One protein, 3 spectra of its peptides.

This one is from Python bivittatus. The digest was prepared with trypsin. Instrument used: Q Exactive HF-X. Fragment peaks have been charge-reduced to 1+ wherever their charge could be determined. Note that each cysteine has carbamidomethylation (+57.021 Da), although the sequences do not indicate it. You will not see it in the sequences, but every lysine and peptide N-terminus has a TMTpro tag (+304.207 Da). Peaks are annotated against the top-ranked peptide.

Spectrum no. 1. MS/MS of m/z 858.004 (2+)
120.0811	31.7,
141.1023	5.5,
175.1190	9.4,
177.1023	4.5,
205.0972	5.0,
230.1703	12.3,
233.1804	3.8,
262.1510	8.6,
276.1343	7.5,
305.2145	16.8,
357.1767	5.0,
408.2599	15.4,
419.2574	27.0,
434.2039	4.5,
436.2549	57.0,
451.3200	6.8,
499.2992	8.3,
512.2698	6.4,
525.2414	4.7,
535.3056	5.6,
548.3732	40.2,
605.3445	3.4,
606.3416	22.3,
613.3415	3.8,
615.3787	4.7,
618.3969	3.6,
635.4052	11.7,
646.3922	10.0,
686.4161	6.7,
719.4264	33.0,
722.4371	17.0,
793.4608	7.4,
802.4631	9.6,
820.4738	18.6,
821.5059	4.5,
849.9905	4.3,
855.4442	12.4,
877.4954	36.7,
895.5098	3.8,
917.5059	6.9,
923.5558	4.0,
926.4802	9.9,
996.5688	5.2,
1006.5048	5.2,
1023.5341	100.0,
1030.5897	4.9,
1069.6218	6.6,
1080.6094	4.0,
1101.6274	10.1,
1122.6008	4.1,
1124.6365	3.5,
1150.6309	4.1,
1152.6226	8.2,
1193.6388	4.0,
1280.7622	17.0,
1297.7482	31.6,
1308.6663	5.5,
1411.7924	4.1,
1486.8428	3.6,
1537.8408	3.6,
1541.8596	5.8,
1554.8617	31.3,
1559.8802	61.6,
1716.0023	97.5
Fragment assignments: 120.0811 imm F, 305.2145 cleaved tag, 408.2599 a1+, 436.2549 b1+, 451.3200 y1+, 548.3732 y2+, 618.3969 a3+, 635.4052 y3+, 646.3922 b3+, 722.4371 y4+, 793.4608 b4+, 821.5059 y5+, 1069.6218 y7+, 1080.6094 b7+
Best hit: MPIFTVSSPK
Confidence: near certain, 99%

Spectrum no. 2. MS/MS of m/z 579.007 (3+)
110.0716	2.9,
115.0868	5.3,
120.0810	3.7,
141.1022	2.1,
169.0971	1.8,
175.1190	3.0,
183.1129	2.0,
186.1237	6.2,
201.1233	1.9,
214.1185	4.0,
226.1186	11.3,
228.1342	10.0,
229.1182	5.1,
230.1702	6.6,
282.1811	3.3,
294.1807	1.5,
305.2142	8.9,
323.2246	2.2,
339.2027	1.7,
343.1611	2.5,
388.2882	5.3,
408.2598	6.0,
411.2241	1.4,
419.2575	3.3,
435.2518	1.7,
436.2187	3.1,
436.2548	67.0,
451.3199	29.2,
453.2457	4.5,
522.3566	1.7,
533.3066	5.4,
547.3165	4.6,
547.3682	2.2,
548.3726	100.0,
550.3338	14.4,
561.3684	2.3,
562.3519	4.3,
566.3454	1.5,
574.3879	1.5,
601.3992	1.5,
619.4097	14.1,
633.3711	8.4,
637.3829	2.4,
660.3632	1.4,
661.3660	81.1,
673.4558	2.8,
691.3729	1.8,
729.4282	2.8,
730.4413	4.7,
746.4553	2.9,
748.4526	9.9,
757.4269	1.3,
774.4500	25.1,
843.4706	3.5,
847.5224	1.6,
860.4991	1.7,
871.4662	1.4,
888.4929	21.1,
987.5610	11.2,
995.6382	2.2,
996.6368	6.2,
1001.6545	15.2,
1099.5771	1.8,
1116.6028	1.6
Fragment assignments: 141.1022 AP-CO internal, 169.0971 AP internal, 186.1237 NV-CO internal, 201.1233 VE-CO internal, 214.1185 NV internal, 226.1186 PQ internal, 228.1342 LN internal, 229.1182 VE internal, 305.2142 cleaved tag, 339.2027 PQL internal, 343.1611 NVE internal, 408.2598 a1+, 436.2548 b1+, 451.3199 y1+, 453.2457 PQLN internal, 533.3066 b2+, 548.3726 y2+, 601.3992 y3-H2O+, 619.4097 y3+, 633.3711 a3+, 661.3660 b3+, 730.4413 y4-H2O+, 746.4553 a4+, 748.4526 y4+, 757.4269 b4-NH3+, 774.4500 b4+, 847.5224 y5+, 860.4991 a5+, 871.4662 b5-NH3+, 888.4929 b5+, 987.5610 b6+, 1099.5771 b7-NH3+, 1116.6028 b7+
Best hit: MPQLNVEAPK
Confidence: near certain, 99%

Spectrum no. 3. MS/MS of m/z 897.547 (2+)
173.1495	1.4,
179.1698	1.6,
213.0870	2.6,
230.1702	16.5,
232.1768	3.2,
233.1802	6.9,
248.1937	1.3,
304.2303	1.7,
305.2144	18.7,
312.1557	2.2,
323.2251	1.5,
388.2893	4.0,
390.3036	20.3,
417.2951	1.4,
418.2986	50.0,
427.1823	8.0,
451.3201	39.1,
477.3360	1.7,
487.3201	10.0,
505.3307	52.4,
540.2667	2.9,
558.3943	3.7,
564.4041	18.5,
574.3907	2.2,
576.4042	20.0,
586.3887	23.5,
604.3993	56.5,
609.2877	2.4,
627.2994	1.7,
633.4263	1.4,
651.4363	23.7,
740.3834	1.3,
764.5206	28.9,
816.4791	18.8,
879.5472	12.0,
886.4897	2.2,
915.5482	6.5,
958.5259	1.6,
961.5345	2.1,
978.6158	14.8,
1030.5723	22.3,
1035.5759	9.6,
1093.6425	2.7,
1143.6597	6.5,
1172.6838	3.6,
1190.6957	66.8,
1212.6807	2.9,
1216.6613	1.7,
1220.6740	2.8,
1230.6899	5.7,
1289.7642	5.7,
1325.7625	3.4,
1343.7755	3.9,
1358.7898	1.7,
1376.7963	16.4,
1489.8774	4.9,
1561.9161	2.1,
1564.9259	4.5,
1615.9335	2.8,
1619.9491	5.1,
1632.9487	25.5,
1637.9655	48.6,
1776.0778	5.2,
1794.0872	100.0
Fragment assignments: 213.0870 PD internal, 305.2144 cleaved tag, 312.1557 VPD internal, 390.3036 a1+, 418.2986 b1+, 427.1823 PDVD internal, 451.3201 y1+, 477.3360 a2+, 487.3201 b2-H2O+, 505.3307 b2+, 540.2667 PDVDL internal, 564.4041 y2+, 576.4042 a3+, 586.3887 b3-H2O+, 604.3993 b3+, 627.2994 PDVDLS internal, 633.4263 y3-H2O+, 651.4363 y3+, 764.5206 y4+, 816.4791 b5+, 879.5472 y5+, 915.5482 b6+, 978.6158 y6+, 1030.5723 b7+, 1093.6425 y7+, 1143.6597 b8+, 1172.6838 y8-H2O+, 1190.6957 y8+, 1212.6807 b9-H2O+, 1230.6899 b9+, 1289.7642 y9+, 1325.7625 b10-H2O+, 1343.7755 b10+, 1358.7898 y10-H2O+, 1376.7963 y10+, 1794.0872 precursor+
Best hit: ISVPDVDLSLK
Confidence: near certain, 99%

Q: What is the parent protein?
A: LOW QUALITY PROTEIN: neuroblast differentiation-associated protein AHNAK-like (LOC103063636, A0A9F5N5L0).